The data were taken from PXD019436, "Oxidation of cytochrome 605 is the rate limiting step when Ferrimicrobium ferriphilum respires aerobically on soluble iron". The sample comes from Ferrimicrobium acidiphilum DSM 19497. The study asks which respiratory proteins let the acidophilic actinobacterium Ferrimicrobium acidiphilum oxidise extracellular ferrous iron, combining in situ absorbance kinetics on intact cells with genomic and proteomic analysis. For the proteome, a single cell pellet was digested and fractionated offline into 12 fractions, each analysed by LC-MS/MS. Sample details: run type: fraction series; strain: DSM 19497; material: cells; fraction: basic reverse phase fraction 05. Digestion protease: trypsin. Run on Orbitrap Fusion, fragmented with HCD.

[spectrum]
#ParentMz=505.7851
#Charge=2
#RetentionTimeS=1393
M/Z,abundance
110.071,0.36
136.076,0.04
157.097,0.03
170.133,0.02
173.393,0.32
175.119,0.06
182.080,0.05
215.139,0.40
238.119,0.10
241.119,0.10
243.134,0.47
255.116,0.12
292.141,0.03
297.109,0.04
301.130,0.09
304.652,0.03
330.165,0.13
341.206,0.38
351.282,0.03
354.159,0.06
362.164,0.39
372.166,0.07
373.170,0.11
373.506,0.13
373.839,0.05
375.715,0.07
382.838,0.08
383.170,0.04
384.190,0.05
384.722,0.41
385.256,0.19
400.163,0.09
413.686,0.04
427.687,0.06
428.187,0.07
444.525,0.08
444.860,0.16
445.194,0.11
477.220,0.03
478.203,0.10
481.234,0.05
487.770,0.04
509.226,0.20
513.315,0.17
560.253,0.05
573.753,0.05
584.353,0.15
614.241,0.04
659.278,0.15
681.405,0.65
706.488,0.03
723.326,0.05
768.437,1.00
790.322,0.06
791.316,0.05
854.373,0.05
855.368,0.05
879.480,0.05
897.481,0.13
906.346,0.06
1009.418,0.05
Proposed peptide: LESPAQPLR [99%]
Modified residues: none
Elemental formula: C44H75N13O14
Theoretical neutral mass: 1009.5556 Da
Precursor mass error: +0.0 ppm
Share of listed intensity explained: 51%
Species: Ferrimicrobium acidiphilum
Fragment annotation: 768.437 y7, 681.405 y6, 243.134 b2, 384.722 y7^2, 215.139 a2, 341.206 y6^2, 385.256 y3, 513.315 y4, 584.353 y5, 897.481 y8, 330.165 b3, 375.715 y7-H2O^2, 175.119 y1, 384.190 int SPAQ